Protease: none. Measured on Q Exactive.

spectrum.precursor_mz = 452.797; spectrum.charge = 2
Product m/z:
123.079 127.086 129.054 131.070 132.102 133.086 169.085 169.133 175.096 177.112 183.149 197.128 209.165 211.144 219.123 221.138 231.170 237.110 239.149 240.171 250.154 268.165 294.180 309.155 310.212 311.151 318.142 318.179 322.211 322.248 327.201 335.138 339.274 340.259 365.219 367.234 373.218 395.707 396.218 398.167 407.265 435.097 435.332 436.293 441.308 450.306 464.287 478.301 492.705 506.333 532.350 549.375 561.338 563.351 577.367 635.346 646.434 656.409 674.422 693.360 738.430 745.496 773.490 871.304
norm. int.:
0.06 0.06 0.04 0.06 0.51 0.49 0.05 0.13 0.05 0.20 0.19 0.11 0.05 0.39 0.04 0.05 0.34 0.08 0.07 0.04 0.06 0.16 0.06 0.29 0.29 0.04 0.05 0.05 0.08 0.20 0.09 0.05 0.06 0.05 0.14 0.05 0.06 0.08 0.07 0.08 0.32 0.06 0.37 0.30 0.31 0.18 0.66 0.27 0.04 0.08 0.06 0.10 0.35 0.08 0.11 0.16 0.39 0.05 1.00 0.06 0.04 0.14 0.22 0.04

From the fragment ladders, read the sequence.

The 2+ precursor at m/z 452.797 corresponds to a neutral mass of 903.579 Da.

The y ions, taken from the C-terminus, build up from water plus a proton (19.018):
y1 132.102: +113.084 = L/I
y2 231.170: +99.068 = V
y4 441.308: +210.138 = a mass that would fit L/I + P
The last y ion falls 463.28 short of MH+, which corresponds to a gap, left open

For the b series, read from the N-terminus and start from a proton (1.007):
b? 268.165: +267.158 = a gap, left open
b? 365.219: +97.054 = P
b? 464.287: +99.068 = V
b? 561.338: +97.051 = P
b? 674.422: +113.084 = L/I
b? 773.490: +99.068 = V
MH+ - H2O - last b ion: 113.09 = L/I

Together the steps give (267.158 Da)PVPLVL, with each open stretch written as its mass. I and L are not distinguished.

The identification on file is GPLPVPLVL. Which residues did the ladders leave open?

GPL weighs 267.158, for the gap of 267.158.
Calculated mass 903.579 Da; observed 903.579 Da.

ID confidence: 0.99
Peaks accounted for: b7 at 674.42, b5 at 464.29, y1 at 132.10, b6 at 561.34, y2 at 231.17, int. PLPV at 407.27, y4 at 441.31, a5 at 436.29, int. LPV at 310.21, b8 at 773.49, b3 at 268.17, b4 at 365.22, a8 at 745.50, int. PVPLV at 506.33, b3-H2O at 250.15, a2 at 127.09, int. PVP at 294.18, b7-H2O at 656.41, a3 at 240.17